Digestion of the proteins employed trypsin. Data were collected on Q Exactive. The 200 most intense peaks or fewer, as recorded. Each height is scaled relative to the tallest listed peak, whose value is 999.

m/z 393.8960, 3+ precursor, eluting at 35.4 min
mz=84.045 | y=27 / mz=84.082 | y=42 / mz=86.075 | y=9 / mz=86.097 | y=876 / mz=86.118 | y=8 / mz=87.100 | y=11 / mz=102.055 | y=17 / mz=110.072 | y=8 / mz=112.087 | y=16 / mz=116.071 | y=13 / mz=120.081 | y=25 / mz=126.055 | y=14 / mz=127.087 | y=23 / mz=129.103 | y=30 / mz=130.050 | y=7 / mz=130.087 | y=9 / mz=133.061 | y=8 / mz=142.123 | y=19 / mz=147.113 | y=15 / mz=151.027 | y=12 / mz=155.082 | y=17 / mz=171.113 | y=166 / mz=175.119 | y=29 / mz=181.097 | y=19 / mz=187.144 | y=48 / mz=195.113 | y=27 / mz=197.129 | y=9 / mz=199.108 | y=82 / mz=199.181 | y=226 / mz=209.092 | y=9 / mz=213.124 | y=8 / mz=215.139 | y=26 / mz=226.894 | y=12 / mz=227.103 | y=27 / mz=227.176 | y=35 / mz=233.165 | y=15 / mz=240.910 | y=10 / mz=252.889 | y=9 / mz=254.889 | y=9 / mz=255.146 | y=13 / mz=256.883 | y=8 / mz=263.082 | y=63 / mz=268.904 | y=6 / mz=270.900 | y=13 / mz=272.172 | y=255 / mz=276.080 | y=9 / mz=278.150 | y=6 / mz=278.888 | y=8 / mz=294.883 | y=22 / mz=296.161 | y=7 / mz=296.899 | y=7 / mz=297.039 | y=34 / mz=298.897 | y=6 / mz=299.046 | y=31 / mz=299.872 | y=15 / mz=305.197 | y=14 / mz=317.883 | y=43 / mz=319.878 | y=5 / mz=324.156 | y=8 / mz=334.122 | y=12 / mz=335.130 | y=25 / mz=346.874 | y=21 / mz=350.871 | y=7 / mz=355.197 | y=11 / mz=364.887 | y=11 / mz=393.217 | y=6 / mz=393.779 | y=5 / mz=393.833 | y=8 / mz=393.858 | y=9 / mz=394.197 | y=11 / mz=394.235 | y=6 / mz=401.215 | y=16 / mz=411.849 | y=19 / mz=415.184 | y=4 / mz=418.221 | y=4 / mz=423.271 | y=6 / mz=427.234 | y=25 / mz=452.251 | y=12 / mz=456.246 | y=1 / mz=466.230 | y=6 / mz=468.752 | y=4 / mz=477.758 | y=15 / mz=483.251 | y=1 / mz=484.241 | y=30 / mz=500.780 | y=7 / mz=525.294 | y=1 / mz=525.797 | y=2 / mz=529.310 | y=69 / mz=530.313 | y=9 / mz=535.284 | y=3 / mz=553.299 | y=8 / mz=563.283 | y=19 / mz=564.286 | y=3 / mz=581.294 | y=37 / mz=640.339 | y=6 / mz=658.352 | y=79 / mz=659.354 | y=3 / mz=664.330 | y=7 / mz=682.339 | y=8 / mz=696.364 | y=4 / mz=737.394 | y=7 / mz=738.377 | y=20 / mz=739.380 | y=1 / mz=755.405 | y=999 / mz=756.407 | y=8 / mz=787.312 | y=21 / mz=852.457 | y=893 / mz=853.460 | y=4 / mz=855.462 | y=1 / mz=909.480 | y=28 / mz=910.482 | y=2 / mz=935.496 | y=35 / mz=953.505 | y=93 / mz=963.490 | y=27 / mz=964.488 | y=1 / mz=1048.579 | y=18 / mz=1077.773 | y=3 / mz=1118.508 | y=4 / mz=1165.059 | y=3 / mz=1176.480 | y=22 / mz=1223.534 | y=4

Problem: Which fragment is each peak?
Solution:
84.045 imm E-H2O
84.082 imm K-NH3
86.097 imm L/I
87.100 imm L/I 13C
102.055 imm E
112.087 imm R-NH3
171.113 int TP-CO
175.119 y1
181.097 int TP-H2O
187.144 int IT-CO
195.113 int PP
197.129 int IT-H2O
199.108 int TP
199.181 a2
209.092 int PE-H2O
215.139 int IT
227.103 int PE
227.176 b2
255.146 y2-NH3
272.172 y2
278.150 int TPP-H2O
296.161 int TPP
324.156 int PPE
355.197 int PEK
401.215 y3
418.221 y7-NH3²⁺
452.251 int PPEK
484.241 int PEKE
529.310 y4
530.313 y4 13C
581.294 int PPEKE
640.339 y5-H2O
658.352 y5
659.354 y5 13C
737.394 y6-H2O
738.377 y6-NH3
739.380 y6-NH3 13C
755.405 y6
756.407 y6 13C
852.457 y7
853.460 y7 13C
935.496 y8-H2O
953.505 y8
1048.579 y9-H2O

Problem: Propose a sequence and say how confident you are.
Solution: IITPPEKEPR
Match confidence: 99%

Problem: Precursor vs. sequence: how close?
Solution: Taking 393.8959 as the calculated m/z, the error equals +0.2 ppm.